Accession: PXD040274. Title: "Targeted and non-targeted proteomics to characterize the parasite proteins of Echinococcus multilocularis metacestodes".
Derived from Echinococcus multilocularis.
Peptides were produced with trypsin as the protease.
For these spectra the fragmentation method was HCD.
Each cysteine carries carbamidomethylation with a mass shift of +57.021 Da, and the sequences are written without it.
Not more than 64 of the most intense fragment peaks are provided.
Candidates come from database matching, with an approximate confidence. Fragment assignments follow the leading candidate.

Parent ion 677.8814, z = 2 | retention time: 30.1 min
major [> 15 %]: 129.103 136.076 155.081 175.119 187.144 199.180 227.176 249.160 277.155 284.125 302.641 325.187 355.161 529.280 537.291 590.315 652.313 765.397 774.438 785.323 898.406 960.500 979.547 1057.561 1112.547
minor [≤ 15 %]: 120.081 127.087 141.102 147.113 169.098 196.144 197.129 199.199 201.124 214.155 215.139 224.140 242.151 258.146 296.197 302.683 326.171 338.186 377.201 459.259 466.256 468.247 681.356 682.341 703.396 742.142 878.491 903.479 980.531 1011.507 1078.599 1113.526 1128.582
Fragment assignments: 227.176 = b2; 199.180 = a2; 1057.561 = y10; 960.500 = y9; 529.280 = y10++; 774.438 = y7; 284.125 = internal PGE; 355.161 = internal APGE; 590.315 = y5; 129.103 = y1-H2O; 147.113 = y1; 377.201 = y3; 1128.582 = y11; 903.479 = y8; 703.396 = y6; 258.146 = y2-H2O; 468.247 = internal PGEAL
Leading candidate: LLAPGEALNVTEK
Confidence: very strong
Competing matches: -
Elemental formula: C60H103N15O20
Precursor mass error: -1.6 ppm
Matched intensity: 40%
Backbone bonds with an ion: 9 of 12
Source protein: Expressed protein (EmuJ_000301100, A0A068XXF5)
Precursor neutral mass: 1353.748 Da
Residues whose order the peaks leave open: N9-V10, T11-E12
Probably co-isolated: YLVTIIDAPGHR (2+), giving 175.119 = y1; 277.155 = b2; 466.256 = y4; 537.291 = y5; 652.313 = y6; 765.397 = y7; 878.491 = y8; 1078.599 = y10